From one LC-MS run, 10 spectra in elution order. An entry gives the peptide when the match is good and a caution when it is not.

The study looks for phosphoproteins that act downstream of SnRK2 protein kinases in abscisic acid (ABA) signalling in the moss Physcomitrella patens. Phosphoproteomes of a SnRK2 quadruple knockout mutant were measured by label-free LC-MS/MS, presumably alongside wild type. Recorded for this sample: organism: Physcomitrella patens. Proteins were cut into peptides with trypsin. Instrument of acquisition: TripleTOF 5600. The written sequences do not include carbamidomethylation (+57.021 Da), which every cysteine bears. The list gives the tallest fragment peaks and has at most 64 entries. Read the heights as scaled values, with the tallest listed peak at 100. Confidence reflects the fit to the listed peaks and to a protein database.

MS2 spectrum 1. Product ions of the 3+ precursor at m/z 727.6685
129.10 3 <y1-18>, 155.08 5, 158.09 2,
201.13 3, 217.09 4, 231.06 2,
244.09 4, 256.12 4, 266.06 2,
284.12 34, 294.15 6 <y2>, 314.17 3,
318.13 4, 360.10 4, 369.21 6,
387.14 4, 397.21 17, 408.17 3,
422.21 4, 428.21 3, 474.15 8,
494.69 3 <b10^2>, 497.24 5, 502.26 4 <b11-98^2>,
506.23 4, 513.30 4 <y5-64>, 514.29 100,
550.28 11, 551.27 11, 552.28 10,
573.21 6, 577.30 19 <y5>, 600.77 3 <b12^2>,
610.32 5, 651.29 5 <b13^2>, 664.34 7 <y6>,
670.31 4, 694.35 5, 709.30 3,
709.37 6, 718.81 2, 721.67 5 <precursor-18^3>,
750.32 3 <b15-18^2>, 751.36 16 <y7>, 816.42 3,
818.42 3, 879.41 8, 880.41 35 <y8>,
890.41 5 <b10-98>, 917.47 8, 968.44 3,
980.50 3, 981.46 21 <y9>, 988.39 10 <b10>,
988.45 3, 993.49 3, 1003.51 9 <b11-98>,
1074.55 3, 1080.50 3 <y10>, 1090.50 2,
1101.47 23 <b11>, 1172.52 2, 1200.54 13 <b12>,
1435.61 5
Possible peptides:
1. NAGSTHPT[+79.9663]AALVTESSPSVM[+15.9949]K [0.35]
2. NAGST[+79.9663]HPTAALVTESSPSVM[+15.9949]K [0.30]
3. NAGS[+79.9663]THPTAALVTESSPSVM[+15.9949]K [0.25]
The fragments leave the site open.
Observed mass: 2179.984 Da
Likely interfering peptide: DDENVNSQPFMR [z=2] - b3 360.10, b4 474.15, b5 573.21, y7 879.41

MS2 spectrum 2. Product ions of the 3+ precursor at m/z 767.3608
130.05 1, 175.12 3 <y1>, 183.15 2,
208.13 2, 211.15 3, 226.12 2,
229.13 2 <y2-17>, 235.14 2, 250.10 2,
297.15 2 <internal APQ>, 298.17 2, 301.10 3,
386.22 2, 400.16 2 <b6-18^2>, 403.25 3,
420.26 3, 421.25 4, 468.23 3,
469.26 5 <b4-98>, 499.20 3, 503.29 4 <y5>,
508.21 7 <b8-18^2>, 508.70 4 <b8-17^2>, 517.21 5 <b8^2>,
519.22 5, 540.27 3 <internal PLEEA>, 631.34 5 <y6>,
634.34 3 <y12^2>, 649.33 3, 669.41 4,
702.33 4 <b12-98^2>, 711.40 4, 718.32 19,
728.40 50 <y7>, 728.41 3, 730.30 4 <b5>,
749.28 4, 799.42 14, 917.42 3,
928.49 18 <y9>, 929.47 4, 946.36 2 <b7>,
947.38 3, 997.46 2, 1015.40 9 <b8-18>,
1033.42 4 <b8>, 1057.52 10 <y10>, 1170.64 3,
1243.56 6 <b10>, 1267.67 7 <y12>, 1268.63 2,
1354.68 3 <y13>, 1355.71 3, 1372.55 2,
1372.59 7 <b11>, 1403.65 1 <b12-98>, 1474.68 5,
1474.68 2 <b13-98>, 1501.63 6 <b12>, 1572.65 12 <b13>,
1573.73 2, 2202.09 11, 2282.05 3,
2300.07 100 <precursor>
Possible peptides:
1. RRSS[+79.9663]YSESPLEEAPQASVAR [0.50]
2. RRS[+79.9663]SYSESPLEEAPQASVAR [0.45]
The fragments leave the site open.
Observed mass: 2299.061 Da

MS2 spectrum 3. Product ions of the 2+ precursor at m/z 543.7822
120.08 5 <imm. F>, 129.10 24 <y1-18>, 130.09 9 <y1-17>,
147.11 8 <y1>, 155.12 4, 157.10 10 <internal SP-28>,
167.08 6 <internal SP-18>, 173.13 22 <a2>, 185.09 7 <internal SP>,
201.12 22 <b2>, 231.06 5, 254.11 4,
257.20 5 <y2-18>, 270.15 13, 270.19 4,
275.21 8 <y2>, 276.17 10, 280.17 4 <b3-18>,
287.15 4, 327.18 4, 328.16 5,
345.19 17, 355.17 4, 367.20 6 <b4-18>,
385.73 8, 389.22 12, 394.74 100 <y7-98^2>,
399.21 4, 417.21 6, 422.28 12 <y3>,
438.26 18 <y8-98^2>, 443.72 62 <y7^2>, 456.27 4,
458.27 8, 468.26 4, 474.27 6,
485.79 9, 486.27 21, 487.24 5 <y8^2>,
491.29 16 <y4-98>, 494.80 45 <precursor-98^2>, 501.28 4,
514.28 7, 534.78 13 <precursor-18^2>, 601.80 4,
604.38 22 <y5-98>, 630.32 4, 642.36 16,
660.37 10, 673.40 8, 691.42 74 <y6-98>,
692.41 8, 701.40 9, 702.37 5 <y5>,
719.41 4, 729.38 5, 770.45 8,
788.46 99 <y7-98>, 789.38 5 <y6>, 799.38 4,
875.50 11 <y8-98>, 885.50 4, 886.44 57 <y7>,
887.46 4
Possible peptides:
1. LSPSLS[+79.9663]FKK [0.98]
Calculated mass: 1085.5522 Da | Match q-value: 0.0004 | Observed mass: 1085.550 Da

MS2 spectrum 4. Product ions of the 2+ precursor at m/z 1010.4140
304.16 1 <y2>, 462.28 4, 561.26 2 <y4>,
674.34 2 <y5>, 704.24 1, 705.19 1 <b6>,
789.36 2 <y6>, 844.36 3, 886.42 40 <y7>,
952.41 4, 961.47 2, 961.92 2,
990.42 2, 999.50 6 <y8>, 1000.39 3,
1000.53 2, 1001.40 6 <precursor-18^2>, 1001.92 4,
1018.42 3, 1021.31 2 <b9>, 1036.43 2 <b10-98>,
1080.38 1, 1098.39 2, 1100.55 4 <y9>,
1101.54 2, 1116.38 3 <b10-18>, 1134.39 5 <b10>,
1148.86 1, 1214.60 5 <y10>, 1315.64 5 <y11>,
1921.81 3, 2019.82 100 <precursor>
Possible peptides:
1. S[+79.9663]SSDTM[+15.9949]TNTLPDLQEER [0.35]
2. SSS[+79.9663]DTM[+15.9949]TNTLPDLQEER [0.25]
3. SS[+79.9663]SDTM[+15.9949]TNTLPDLQEER [0.20]
4. SSSDT[+79.9663]M[+15.9949]TNTLPDLQEER [0.15]
The fragments leave the site open.
Observed mass: 2018.813 Da

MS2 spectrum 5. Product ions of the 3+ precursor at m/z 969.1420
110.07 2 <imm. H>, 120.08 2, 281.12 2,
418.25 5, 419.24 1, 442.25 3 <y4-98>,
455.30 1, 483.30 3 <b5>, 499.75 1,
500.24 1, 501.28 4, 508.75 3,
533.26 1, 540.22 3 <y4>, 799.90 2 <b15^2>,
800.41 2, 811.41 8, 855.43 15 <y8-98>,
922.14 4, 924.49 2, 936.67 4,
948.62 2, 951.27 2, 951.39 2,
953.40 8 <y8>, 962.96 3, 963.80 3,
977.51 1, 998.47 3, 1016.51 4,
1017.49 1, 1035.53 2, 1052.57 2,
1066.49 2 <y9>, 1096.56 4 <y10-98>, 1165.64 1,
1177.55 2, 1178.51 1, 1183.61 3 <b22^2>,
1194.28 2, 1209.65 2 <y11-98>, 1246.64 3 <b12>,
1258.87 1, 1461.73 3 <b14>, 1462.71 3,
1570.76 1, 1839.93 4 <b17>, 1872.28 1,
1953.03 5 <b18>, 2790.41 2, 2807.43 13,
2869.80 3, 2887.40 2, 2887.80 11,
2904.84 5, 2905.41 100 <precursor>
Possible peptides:
1. KGSPLPSSYTLDSQHIQIPTSQPTS[+79.9663]R [0.65]
2. KGSPLPSSYTLDSQHIQIPTSQPT[+79.9663]SR [0.25]
The fragments leave the site open.
Observed mass: 2904.404 Da

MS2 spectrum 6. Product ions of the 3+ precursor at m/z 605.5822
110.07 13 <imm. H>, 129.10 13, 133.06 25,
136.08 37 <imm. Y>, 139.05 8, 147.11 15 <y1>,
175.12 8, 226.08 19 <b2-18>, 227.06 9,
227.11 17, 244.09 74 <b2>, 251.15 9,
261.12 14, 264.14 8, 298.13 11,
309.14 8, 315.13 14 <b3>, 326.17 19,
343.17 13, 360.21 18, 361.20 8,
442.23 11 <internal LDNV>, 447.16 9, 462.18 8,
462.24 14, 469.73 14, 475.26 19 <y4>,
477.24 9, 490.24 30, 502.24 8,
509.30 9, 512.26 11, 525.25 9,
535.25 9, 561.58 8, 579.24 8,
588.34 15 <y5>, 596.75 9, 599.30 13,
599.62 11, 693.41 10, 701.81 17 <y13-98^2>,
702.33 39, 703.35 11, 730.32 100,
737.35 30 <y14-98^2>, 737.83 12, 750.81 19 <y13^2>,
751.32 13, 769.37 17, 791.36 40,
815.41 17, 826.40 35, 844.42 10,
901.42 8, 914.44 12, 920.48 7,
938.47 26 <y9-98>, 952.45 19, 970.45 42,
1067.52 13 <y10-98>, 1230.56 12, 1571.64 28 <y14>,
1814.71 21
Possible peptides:
1. DQAGDYEGS[+79.9663]SHLDNVK [0.60]
2. DQAGDYEGSS[+79.9663]HLDNVK [0.35]
The fragments leave the site open.
Observed mass: 1813.725 Da

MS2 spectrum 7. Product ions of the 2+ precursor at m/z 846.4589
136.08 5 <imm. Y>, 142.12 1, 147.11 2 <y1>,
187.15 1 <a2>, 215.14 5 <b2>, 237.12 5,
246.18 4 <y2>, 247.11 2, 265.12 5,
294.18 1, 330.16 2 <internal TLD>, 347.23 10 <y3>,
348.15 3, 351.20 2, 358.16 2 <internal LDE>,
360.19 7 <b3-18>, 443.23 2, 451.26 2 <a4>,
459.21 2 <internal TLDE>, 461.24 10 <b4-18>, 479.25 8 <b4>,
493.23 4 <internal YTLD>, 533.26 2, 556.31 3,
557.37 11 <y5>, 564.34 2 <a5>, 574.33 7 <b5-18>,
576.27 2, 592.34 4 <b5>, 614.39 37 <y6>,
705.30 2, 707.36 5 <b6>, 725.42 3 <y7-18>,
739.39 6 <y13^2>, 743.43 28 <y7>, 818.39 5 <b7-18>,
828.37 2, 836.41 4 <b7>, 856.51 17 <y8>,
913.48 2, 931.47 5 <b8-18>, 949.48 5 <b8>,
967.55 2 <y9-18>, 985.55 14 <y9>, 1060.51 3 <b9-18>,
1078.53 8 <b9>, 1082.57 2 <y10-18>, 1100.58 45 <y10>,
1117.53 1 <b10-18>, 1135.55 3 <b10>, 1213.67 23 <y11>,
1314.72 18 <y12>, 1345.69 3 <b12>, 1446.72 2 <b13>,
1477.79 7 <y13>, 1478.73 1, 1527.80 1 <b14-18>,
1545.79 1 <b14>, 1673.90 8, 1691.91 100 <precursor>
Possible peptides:
1. LTYTLDEIEGPLTVK [0.99]
Calculated mass: 1690.9029 Da | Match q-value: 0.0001 | Observed mass: 1690.903 Da

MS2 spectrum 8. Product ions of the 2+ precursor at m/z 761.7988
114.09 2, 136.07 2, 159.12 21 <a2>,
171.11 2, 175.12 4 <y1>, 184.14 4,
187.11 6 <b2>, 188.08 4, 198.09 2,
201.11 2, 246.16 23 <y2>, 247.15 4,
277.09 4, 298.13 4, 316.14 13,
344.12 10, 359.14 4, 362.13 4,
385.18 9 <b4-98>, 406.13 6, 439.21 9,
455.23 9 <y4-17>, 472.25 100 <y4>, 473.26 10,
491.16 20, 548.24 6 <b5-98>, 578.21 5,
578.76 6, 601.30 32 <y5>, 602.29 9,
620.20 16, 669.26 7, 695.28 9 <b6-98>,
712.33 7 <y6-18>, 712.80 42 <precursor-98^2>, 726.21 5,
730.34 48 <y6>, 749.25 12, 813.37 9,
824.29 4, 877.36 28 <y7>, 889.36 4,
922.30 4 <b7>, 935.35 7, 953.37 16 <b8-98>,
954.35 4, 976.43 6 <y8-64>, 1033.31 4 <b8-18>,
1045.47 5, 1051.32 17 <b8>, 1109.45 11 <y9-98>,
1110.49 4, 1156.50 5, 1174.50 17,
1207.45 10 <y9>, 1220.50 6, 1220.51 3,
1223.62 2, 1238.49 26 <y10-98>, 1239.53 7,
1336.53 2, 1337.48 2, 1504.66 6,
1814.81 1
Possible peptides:
1. SVES[+79.9663]YM[+15.9949]EEPEAR [0.90]
Calculated mass: 1521.5695 Da | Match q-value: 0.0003 | Observed mass: 1521.583 Da

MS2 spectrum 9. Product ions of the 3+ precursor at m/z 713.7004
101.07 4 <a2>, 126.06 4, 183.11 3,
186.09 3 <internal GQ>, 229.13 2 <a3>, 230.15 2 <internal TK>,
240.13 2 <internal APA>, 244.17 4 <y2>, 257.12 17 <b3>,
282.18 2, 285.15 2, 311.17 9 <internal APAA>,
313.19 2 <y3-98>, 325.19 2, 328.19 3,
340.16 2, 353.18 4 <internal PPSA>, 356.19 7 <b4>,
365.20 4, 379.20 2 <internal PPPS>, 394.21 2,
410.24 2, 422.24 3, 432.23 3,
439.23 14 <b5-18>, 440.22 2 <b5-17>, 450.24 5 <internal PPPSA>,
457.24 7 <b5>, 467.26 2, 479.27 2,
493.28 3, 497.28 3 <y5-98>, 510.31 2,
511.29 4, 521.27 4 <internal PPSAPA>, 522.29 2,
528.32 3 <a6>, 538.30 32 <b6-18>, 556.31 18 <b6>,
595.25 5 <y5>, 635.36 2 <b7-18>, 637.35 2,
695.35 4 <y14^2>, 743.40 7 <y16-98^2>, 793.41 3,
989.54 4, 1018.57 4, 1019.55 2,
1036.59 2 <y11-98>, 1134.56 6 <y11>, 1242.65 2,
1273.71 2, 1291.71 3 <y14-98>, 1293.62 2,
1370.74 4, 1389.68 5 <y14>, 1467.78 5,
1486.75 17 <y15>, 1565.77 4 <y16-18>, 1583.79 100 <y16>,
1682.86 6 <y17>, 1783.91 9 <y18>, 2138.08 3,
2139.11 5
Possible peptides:
1. AGQVTVPPPSAPAAATKPSS[+79.9663]PK [0.85]
2. AGQVTVPPPSAPAAATKPS[+79.9663]SPK [0.05]
The fragments leave the site open.
Calculated mass: 2138.0773 Da | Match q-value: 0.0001 | Observed mass: 2138.079 Da

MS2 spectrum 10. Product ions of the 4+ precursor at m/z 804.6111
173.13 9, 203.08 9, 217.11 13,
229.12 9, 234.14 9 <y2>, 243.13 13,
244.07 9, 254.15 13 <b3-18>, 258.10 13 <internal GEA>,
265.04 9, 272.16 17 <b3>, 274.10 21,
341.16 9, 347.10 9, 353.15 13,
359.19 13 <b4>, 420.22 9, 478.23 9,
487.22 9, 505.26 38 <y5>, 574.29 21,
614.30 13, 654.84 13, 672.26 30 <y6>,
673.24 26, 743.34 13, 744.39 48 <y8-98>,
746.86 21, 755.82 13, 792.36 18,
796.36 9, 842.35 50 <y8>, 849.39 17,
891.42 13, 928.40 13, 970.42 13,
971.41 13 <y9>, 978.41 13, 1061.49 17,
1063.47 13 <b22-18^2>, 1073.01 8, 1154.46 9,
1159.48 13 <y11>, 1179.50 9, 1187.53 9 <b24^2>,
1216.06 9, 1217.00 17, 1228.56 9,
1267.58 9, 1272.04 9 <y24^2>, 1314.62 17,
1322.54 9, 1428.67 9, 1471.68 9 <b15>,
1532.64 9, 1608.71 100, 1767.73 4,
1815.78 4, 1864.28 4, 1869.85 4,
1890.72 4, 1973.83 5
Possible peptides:
1. ASISGEAGGEPHLHQNPDGTTSTEGIS[+79.9663]PSSSK [0.90]
Calculated mass: 3214.4052 Da | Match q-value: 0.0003 | Observed mass: 3214.415 Da